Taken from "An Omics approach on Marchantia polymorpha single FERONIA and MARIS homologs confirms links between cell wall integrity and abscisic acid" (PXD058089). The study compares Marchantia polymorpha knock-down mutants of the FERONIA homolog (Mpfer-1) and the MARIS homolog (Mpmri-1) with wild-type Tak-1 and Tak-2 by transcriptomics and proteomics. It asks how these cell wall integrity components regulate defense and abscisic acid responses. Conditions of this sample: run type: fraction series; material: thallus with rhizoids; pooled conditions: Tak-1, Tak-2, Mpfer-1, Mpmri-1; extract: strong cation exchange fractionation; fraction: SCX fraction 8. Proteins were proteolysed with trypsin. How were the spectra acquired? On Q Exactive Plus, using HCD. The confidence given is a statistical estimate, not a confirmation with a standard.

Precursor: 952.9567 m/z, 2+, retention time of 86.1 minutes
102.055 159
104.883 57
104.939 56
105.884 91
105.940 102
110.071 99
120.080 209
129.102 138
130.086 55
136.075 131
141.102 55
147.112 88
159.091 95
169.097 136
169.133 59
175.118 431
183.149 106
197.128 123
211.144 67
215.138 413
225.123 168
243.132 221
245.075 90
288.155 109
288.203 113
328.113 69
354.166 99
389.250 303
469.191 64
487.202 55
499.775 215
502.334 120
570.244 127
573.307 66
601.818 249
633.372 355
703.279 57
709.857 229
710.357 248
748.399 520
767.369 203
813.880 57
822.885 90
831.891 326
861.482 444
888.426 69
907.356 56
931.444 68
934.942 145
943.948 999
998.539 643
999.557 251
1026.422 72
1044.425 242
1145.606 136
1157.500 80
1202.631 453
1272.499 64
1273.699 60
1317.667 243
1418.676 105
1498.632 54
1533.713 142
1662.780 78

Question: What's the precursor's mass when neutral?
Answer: It comes to 1903.899 Da, via (m/z − 1.00728) × 2.

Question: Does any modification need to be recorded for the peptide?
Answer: No, nothing to report.

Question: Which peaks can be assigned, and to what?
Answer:
ion	m/z
a1	102.055
immonium H	110.071
immonium F	120.080
y1	175.118
a2	215.138
b2-H2O	225.123
b2	243.132
internal ED	245.075
y2	288.203
b3-H2O	354.166
y3	389.250
b4-H2O	469.191
b4	487.202
y8++	499.775
y4	502.334
b5-H2O	570.244
y9++	573.307
y10++	601.818
y5	633.372
b6	703.279
y12++	709.857
y12++ isotope	710.357
y6	748.399
y13++	767.369
y14-H2O++	822.885
y14++	831.891
y7	861.482
y15++	888.426
b8	907.356
prec-H2O++	943.948
y8	998.539
b9-H2O	1026.422
b9	1044.425
y9	1145.606
b10	1157.500
y10	1202.631
y11	1317.667
b13-H2O	1498.632
y13	1533.713
y14	1662.780

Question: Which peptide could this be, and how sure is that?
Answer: ELEDTDGFHIDMITLR - 99%

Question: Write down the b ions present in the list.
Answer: b2, b4, b6, b8, b9 and b10.